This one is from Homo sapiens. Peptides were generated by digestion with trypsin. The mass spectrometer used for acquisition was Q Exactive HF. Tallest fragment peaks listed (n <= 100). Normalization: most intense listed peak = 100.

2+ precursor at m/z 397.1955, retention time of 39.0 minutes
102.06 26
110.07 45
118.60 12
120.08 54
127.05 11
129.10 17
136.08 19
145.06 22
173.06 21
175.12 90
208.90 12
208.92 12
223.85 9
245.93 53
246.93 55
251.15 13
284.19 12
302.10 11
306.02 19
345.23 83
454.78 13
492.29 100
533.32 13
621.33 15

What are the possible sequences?
1. DGEFGIR [0.95]

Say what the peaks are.
mz,ion
175.12,y1
345.23,y3
492.29,y4
621.33,y5
173.06,b2
302.10,b3
145.06,a2
102.06,immonium E
120.08,immonium F